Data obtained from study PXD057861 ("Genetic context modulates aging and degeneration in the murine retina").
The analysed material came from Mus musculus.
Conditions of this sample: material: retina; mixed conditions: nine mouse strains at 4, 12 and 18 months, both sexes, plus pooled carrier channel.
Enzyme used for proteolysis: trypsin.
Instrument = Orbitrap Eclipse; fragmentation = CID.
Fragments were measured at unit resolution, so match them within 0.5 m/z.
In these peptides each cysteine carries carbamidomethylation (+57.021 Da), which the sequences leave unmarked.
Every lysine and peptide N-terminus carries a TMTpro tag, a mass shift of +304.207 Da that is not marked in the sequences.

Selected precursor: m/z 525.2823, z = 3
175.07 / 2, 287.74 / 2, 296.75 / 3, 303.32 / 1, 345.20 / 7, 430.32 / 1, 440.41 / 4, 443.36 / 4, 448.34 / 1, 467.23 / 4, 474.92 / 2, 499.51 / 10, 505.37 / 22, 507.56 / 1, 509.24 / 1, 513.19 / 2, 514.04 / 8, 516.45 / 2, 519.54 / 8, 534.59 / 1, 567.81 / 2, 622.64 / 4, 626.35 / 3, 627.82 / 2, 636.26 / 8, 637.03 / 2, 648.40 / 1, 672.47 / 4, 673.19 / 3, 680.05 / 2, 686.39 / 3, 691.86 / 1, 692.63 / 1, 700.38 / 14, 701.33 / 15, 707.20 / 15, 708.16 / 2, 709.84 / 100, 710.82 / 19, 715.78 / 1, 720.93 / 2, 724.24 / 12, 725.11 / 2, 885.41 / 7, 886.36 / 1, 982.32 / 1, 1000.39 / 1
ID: IRDMQWHQR (0.99)
PTMs: only the fixed ones
Precursor error: -1.1 ppm
Share of listed intensity explained: 21%
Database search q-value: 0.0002
Taxon: Mus musculus
Measured neutral mass: 1572.825 Da
Stretches of unproven order: I1-R2, M4-Q5
Peak identities:
700.38 b8 2+
519.54 parent-H2O 3+
636.26 b7 2+
345.20 b3 2+
885.41 y6
443.36 y6 2+
672.47 b3-NH3
440.41 y3
626.35 y4
175.07 y1
474.92 b5 2+
567.81 b6 2+
287.74 b2 2+
886.36 y6 isotope